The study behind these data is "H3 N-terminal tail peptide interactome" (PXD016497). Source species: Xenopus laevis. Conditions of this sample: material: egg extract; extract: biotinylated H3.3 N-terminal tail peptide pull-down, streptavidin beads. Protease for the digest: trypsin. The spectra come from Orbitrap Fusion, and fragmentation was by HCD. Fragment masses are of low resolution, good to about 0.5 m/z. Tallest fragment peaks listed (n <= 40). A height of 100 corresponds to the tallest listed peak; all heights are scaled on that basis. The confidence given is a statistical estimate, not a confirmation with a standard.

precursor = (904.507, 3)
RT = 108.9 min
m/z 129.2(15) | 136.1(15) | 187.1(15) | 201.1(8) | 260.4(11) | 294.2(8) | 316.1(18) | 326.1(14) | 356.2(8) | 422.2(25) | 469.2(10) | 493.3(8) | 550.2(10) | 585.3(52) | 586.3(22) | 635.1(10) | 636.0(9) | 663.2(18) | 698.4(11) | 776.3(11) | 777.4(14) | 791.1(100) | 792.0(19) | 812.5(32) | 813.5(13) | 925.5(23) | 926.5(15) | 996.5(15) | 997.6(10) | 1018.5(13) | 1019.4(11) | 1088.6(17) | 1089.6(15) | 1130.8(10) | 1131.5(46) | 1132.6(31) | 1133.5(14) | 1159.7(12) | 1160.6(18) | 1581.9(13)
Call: ADEAYLIGKGLPPVQAYLNIPDIIK
Posterior probability: 0.99
Modified residues: none
Chemical formula: C127H203N29O36
Taxon: Xenopus laevis
Residues the ladder does not order: A1-E3, A4-Y5, G8-G10, P12-Q15, L18-N19, P21-K25
Peak labels: Y immonium 136.1, b(2) or y(3)++ 187.1, b(3) 316.1, y(3)-NH3 356.2, b(5) 550.2, y(5) 585.3, y(5) M+1 586.3, b(6) 663.2, y(6) 698.4, b(7) 776.3, b(15)++ 777.4, y(14)++ 791.1, b(16)++ or y(7) 812.5, y(8) 925.5, y(8) M+1 926.5, b(10) 1018.5, b(10) M+1 1019.4, y(9) 1088.6, y(9) M+1 1089.6, b(11) 1131.5, b(11) M+1 1132.6, y(10) 1159.7